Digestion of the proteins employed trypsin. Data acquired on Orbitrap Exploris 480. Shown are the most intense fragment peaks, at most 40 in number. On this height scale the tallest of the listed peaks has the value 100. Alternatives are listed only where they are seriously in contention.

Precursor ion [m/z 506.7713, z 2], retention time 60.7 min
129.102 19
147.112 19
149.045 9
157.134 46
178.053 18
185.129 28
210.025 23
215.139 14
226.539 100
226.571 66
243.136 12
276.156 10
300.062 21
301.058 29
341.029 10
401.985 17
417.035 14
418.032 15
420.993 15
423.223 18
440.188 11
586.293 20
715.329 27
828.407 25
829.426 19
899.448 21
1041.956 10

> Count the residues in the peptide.
8 amino acid residues.

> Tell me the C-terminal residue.
K, that is, lysine.

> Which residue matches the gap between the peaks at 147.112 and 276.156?
The residue matching the gap of 129.044 is glutamate (E), residue mass 129.043.

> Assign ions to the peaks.
147.112 is y1 +K, 276.156 is y2 +E, 423.223 is y3 +F, 586.293 is y4 +Y, 715.329 is y5 +E, 828.407 is y6 +I, 899.448 is y7 +A, 185.129 is b2 +LA, 129.102 is y1-H2O, 157.134 is a2

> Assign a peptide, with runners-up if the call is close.
LAIEYFEK
Conf.: 0.99

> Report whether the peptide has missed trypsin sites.
Missed sites: 0.

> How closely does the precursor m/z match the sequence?
Calculation gives m/z 506.7711, hence an error of +0.3 ppm.

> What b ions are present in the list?
b2.